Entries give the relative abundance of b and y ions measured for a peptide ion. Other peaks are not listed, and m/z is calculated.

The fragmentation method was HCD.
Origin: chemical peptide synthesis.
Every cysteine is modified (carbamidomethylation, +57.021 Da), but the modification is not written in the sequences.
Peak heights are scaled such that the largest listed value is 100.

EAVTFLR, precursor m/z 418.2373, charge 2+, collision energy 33
175.119 31 y1
201.087 13 b2
268.663 1 y4^2
288.203 24 y2
300.155 1 b3
435.271 45 y3
536.319 100 y4
635.388 29 y5
706.425 7 y6

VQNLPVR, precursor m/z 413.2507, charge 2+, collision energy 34
175.119 56 y1
228.134 25 b2
274.187 6 y2
342.177 9 b3
371.240 51 y3
484.324 22 y4
598.367 100 y5
726.426 23 y6

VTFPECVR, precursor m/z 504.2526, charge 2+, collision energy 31
175.119 27 y1
201.123 41 b2
274.187 3 y2
330.660 55 y5^2
348.192 2 b3
404.195 13 y6^2
434.218 9 y3
563.261 9 y4
660.313 100 y5
807.382 35 y6
908.429 13 y7

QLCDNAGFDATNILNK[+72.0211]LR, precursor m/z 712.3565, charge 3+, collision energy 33
175.119 24 y1
242.150 8 b2
288.203 12 y2
488.319 12 y3
602.362 53 y4
631.250 2 b5
715.446 100 y5
759.309 6 b7
828.530 23 y6
942.573 36 y7
1043.621 17 y8
1114.658 4 y9
1229.685 4 y10

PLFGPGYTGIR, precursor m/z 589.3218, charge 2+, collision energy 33
175.119 41 y1
211.144 55 b2
288.203 2 y2
345.224 5 y3
358.213 6 b3
382.208 15 y7^2
415.234 4 b4
446.272 3 y4
484.253 2 y9^2
609.336 4 y5
666.357 8 y6
763.410 45 y7
820.431 61 y8
967.500 100 y9
1080.584 21 y10